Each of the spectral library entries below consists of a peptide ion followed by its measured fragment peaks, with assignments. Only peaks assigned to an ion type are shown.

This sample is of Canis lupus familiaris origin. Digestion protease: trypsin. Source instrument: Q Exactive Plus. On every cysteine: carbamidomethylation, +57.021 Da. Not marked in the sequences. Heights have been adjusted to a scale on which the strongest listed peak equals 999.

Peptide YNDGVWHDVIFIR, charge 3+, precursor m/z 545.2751
120.081	170	imm F
136.076	999	imm Y
159.092	216	imm W
175.119	185	y1
230.077	106	internal-ND
233.165	85	internal-IF-CO
253.093	61	internal-HD
261.087	33	b2-NH3
261.160	90	internal-IF
287.098	66	internal-NDG
324.145	61	internal-WH
374.244	91	internal-IFI
435.272	78	y3
548.357	92	y4
647.424	128	y5
762.451	257	y6
899.510	360	y7
1085.589	162	y8
1356.711	33	y11
Probability: 99%

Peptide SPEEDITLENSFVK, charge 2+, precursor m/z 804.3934
120.081	464	imm F
147.113	426	y1
157.097	999	a2
185.092	879	b2
199.107	248	internal-PE-CO
215.139	187	internal-IT
227.103	491	internal-PE
241.082	177	internal-EE-H2O
246.181	181	y2
259.092	93	internal-EE
314.135	601	b3
356.146	309	internal-PEE
393.251	127	y3
415.180	147	a4
443.177	202	b4
471.173	485	internal-PEED
480.282	215	y4
558.203	542	b5
584.256	124	internal-PEEDI
594.326	335	y5
723.374	389	y6
836.453	324	y7
937.501	825	y8
1050.587	275	y9
1294.652	369	y11
1405.690	106	y12-H2O
1423.689	219	y12
Probability: 99%

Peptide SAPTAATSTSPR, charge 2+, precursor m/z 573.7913
131.082	403	a2
159.076	170	b2
171.113	636	internal-PT-CO
173.092	104	internal-TA
175.119	176	y1
199.108	546	internal-PT
252.134	318	internal-APT-H2O
255.145	225	y2-NH3
270.145	240	internal-APT
272.171	111	y2
341.182	149	internal-APTA
359.202	78	y3
460.251	111	y4
485.750	111	y10-H2O(2+)
494.756	326	y10(2+)
547.283	294	y5
648.331	561	y6
719.368	676	y7
790.405	999	y8
891.452	636	y9
988.505	221	y10
Probability: 99%